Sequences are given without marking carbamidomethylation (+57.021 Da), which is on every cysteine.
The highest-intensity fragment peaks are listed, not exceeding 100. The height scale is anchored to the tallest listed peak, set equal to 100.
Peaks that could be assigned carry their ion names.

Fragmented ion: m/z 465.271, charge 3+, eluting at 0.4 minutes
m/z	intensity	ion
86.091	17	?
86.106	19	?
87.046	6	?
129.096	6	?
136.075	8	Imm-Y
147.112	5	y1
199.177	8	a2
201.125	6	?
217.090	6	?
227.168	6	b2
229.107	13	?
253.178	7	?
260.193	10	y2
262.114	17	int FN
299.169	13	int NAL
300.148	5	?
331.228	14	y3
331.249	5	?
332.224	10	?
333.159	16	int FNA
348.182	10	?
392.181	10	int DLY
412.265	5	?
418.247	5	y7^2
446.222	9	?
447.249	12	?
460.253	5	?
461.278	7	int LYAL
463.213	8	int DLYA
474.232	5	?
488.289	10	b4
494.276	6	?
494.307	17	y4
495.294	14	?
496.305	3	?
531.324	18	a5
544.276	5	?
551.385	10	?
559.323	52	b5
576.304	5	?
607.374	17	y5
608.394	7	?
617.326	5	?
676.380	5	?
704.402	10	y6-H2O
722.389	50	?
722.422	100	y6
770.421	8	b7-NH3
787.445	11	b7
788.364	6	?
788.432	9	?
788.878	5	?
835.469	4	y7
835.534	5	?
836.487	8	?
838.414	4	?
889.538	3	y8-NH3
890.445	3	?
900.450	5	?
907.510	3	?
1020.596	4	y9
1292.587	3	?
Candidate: LIFNALDLYALK [99%]
Elemental formula: C68H108N14O17
Matched intensity: 55%
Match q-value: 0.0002
From protein: DNA ligase (ligA, O25336)
Protein positions: 456-467
Neutral mass: 1392.791 Da
Residues the ladder does not order: none

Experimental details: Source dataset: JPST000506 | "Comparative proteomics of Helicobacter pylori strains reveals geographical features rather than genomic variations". The sample: organism: Helicobacter pylori. Protein cleavage by trypsin.